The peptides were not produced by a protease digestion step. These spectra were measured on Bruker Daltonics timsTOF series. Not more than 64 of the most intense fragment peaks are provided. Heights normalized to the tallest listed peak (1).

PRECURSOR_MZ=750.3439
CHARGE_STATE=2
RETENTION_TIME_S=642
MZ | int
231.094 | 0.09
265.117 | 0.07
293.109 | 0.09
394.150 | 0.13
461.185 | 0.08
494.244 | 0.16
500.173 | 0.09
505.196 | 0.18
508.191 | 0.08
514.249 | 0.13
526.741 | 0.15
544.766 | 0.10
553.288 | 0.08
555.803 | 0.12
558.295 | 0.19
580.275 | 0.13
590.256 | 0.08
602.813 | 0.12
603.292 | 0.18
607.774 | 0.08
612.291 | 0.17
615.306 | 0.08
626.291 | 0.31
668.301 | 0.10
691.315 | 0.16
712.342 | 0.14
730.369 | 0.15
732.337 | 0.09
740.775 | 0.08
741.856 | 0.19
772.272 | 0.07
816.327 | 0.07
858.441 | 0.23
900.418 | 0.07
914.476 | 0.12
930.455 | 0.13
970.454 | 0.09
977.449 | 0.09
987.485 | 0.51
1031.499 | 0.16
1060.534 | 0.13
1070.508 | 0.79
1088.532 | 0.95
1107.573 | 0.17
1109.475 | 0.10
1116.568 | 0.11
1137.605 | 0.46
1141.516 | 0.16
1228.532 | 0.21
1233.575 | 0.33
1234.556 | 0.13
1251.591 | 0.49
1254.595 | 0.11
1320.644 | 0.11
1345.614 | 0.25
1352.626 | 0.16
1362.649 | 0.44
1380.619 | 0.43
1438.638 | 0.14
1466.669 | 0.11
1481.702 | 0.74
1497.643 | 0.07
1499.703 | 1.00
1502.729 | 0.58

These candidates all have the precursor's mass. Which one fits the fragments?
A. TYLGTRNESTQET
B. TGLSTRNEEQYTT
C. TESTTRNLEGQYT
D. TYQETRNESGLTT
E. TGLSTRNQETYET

E.

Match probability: 0.99
What each peak is:
mz,ion
1499.703,precursor
1088.532,b10
1070.508,b10-H2O
987.485,b9
1251.591,b11
1362.649,b12-H2O
1380.619,b12
1233.575,b11-H2O
626.291,b11 2+
858.441,b8
1228.532,y10
741.856,precursor-NH3 2+
1352.626,a12
494.244,b9 2+
691.315,y12-NH3 2+
1141.516,y9
730.369,b7
394.150,y3-H2O
1060.534,a10
1234.556,b11-NH3
544.766,b10 2+
293.109,internal-YE
231.094,y2-H2O
970.454,b9-NH3
265.117,internal-TY